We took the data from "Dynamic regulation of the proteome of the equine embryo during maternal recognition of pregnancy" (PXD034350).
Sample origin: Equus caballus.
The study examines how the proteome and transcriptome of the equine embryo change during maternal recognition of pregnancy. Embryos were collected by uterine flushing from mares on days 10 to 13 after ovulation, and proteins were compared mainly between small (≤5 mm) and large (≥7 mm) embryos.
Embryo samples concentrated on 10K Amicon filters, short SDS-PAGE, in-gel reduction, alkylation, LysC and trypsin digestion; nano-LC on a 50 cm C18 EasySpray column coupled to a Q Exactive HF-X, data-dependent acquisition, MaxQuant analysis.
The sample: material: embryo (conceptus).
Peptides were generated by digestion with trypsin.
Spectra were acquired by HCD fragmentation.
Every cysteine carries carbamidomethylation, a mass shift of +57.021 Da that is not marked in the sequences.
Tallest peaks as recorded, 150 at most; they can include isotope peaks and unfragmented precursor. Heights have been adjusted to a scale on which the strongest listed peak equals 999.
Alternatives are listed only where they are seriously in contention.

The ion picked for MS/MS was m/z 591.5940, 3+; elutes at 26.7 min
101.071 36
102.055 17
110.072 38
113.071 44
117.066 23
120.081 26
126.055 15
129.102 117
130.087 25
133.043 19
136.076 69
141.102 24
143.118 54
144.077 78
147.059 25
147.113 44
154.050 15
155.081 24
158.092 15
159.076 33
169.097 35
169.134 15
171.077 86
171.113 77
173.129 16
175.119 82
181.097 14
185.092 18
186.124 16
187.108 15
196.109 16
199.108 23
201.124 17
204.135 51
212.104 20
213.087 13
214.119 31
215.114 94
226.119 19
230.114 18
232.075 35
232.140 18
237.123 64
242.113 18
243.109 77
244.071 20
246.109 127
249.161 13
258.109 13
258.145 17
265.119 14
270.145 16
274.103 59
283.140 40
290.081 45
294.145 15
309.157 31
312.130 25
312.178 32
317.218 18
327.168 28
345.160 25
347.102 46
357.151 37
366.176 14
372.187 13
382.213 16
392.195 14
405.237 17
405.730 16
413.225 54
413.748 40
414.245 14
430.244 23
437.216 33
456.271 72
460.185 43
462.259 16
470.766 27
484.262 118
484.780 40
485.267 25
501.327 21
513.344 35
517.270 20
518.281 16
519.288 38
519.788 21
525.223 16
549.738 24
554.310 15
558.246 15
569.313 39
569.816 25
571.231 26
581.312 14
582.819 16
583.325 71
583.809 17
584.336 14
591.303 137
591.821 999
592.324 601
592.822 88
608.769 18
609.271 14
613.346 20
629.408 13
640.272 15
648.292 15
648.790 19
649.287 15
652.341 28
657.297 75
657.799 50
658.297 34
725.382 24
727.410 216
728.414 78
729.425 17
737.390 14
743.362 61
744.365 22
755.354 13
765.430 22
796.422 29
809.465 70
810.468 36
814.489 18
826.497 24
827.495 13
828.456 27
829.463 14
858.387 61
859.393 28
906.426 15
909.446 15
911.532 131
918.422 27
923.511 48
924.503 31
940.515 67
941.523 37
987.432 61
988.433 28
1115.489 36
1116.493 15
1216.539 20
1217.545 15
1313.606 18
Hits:
1) [Carbamyl]-LGMDPTQEDCVATHR, probability 85%
Modifications: carbamylation on the N-terminus | Molecular formula: C70H113N23O27S2 | Monoisotopic mass: 1771.7618 Da | Share of listed intensity explained: 22% | Backbone bonds with an ion: 13 of 14 | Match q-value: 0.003
Assignments:
  175.12 y1
  312.18 y2
  413.23 y3
  484.26 y4
  583.33 y5
  743.36 y6
  372.19 y6^2
  858.39 y7
  987.43 y8
  1115.49 y9
  558.25 y9^2
  1216.54 y10
  608.77 y10^2
  657.30 y11^2
  214.12 b2
  345.16 b3
  460.19 b4
  158.09 y1-17
  549.74 y9-17^2
  648.29 y11-18^2
  648.79 y11-17^2
  196.11 b2-18
  640.27 b6-18
  129.10 a1
  186.12 a2
  309.16 int. PTQ-18
  327.17 int. PTQ
  571.23 int. PTQED
  101.07 Q immonium
  102.06 E immonium
  110.07 H immonium
  133.04 C(cam) immonium
  485.27 y4 M+1
  609.27 y10^2 M+1
  649.29 y11-17^2 M+1
  657.80 y11^2 M+1
  658.30 y11^2 M+2
  744.37 y6 M+1
  859.39 y7 M+1
  988.43 y8 M+1
  1116.49 y9 M+1
  1217.55 y10 M+1